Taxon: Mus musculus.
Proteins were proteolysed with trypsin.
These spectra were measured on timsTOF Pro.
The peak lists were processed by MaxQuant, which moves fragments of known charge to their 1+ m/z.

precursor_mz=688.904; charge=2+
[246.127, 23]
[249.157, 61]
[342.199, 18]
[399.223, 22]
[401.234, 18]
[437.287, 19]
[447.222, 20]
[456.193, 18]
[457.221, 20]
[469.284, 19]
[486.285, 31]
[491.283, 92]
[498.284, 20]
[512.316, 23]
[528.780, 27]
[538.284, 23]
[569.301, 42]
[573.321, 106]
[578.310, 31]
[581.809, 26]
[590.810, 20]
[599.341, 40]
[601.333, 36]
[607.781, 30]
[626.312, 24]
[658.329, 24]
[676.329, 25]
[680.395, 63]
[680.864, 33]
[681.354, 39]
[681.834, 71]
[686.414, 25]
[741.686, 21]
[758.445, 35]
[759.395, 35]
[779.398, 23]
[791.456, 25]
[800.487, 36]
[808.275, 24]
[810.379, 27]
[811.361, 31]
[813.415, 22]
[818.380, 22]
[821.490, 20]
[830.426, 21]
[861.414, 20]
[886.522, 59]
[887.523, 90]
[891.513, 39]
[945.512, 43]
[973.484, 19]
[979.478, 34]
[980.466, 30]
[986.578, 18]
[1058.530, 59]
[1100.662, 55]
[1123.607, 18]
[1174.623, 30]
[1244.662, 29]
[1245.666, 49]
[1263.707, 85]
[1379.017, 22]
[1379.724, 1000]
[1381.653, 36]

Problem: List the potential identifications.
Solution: IYK(hib)SLLSLPEK (90%)

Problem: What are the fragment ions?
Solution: 249.157 -> a2, 401.234 -> internal-SLLS, 486.285 -> y4, 491.283 -> b3, 573.321 -> y5, 578.310 -> b4, 680.395 -> precursor-NH3^2+, 686.414 -> y6, 886.522 -> y8, 891.513 -> b7, 986.578 -> b8-H2O, 1100.662 -> y9, 1263.707 -> y10

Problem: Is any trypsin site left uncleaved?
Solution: No site was missed.